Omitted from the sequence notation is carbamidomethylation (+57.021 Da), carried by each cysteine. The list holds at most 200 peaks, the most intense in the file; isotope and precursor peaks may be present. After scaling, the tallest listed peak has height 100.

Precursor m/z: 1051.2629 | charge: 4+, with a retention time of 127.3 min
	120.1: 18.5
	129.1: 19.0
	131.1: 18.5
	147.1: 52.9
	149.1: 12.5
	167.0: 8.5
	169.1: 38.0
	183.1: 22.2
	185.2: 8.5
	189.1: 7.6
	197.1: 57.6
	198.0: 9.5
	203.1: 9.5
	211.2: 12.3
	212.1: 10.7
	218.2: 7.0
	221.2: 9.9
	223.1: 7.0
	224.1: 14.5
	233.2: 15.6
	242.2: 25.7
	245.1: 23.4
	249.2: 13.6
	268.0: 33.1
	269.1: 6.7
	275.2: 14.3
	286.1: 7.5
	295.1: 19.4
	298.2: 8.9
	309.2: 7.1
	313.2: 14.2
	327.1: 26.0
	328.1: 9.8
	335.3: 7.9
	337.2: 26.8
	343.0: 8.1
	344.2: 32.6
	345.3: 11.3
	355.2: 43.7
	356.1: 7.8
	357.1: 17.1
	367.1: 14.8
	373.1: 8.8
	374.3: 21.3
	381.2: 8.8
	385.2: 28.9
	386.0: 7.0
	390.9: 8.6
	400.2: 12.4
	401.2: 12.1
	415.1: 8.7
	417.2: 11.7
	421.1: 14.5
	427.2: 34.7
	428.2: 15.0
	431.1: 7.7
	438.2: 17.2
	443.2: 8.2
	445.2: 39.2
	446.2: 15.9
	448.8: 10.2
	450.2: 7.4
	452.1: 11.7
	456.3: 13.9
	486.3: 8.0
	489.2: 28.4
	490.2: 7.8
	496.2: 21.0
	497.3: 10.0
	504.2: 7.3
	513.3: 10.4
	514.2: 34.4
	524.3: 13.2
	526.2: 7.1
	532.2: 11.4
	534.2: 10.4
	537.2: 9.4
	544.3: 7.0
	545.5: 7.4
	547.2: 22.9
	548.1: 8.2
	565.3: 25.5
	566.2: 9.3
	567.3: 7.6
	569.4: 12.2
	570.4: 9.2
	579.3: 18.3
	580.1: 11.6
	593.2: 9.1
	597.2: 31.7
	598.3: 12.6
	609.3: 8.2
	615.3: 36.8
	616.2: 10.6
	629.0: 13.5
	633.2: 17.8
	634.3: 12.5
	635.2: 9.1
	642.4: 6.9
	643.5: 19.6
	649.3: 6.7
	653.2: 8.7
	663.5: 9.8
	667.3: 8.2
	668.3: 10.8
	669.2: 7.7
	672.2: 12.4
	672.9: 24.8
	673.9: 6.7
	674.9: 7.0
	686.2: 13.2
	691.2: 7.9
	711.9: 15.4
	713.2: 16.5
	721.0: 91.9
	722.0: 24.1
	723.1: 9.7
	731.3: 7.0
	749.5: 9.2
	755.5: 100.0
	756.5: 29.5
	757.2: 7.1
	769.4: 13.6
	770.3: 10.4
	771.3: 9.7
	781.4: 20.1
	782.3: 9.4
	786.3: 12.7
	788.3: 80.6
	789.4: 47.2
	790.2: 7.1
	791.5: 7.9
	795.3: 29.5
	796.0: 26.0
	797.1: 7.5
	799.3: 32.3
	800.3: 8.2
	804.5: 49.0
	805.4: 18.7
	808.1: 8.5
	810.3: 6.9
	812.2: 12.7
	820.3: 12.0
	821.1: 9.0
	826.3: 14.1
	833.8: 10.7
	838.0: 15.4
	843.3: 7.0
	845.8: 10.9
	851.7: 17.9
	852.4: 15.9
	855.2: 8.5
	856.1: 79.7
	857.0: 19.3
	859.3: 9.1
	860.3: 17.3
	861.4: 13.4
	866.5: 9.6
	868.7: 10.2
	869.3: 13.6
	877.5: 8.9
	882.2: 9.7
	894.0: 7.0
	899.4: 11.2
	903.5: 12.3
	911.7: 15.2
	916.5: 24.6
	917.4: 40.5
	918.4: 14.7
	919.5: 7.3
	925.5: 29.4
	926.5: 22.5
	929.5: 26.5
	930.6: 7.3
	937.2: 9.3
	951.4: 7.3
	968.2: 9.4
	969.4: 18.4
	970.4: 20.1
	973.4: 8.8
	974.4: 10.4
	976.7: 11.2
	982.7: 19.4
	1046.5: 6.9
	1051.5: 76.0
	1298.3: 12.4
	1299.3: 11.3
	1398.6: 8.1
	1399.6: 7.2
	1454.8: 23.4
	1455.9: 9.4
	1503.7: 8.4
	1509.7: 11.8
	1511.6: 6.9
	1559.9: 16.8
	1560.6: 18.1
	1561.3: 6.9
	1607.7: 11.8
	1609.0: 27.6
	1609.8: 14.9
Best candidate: STPVFTPGSLPIPSQPEFSHDIFIPS(+79.97)PSLEEPSDDVKK (0.70); STPVFTPGSLPIPSQPEFSHDIFIPSPS(+79.97)LEEPSDDVKK (0.15)
The doubt is over which residue is modified.
Annotation for the first candidate:
y14-H3PO4++ or b15++: 755.5
y7+: 788.3
y1+: 147.1
y14++: 804.5
y7+ 13C: 789.4
y8+: 917.4
b6-H2O+: 615.3
b5-H2O+: 514.2
b3-H2O+: 268.0
b4+: 385.2
y4+: 489.2
y25++: 1454.8
y3+: 374.3
F immonium: 120.1
b10-H2O+: 969.4
b6+: 633.2
y27++: 1559.9
y8+ 13C: 918.4
y2+: 275.2
b8-H2O+: 769.4
b24++ or y23-H3PO4++: 1298.3
b15+ or y14-H3PO4+: 1509.7
y14+: 1607.7
b5+: 532.2
y8-H2O+: 899.4
b6-H2O+ 13C: 616.2
y6+: 691.2
y4+ 13C: 490.2
b2+: 189.1
b3+: 286.1
a5+: 504.2
b4+ 13C: 386.0
y9+: 1046.5

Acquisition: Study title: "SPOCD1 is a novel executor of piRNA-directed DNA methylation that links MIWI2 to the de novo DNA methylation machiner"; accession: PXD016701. Sampled organism(s): Mus musculus. Experimental condition: material: foetal testis; time: embryonic day 16.5; genotype: Spocd1 HA-tagged (Spocd1HA/+); treatment: benzonase; extract: anti-HA immunoprecipitation. The peptides result from digestion with trypsin. MS/MS on Orbitrap Fusion Lumos, fragmentation by HCD. Fragment tolerance: 0.5 m/z.